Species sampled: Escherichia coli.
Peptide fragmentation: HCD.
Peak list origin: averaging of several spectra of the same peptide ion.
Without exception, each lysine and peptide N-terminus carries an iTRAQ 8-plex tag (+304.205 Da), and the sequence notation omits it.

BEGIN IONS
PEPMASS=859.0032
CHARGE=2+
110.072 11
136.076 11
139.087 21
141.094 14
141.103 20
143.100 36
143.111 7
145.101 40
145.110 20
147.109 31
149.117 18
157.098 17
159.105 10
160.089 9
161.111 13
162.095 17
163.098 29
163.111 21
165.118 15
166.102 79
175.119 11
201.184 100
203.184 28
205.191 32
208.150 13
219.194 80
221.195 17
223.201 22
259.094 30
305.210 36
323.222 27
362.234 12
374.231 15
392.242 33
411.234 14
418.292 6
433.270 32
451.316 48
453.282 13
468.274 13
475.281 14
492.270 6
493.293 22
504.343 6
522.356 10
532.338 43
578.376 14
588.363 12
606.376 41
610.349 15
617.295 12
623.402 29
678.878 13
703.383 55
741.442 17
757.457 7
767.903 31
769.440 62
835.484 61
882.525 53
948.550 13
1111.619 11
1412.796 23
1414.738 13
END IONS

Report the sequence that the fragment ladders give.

At charge 2+, a precursor m/z of 859.0032 gives a neutral mass of 1715.992 Da.

The y ions, taken from the C-terminus, build up from water plus a proton (19.018):
y1 451.316: +432.298 = K(+304.21)
y2 522.356: +71.040 = A
y3 623.402: +101.046 = T
y5 835.484: +212.082 = a gap consistent with D + P
y7 1111.619: +276.135 = a gap consistent with L/I + Y
The gap from the last y ion to the whole peptide (MH+) is 605.38, which corresponds to unidentified residues

b series (read from the N-terminus; start 1.007, a proton):
b1 392.242: +391.235 = S with the terminal +304.21
b2 493.293: +101.051 = T
b3 606.376: +113.083 = L/I
b4 769.440: +163.064 = Y
b5 882.525: +113.085 = L/I

Reading, N- to C-terminus: STLYL[212.082]TAK (unresolved stretches are given as masses). L = Leu or Ile.

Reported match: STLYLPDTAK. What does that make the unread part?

212.082 = PD (calculated 212.080)
The peptide's calculated mass is 1715.992 Da.

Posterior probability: 99%
Ions assigned: y1 (451.32); y2 (522.36); y3 (623.40); y5 (835.48); y7 (1111.62); b1 (392.24); b2 (493.29); b3 (606.38); b4 (769.44); b5 (882.53); y2-H2O (504.34); b2-H2O (475.28); b3-H2O (588.36); a3 (578.38); a4 (741.44); imm Y (136.08); cleaved tag (305.21)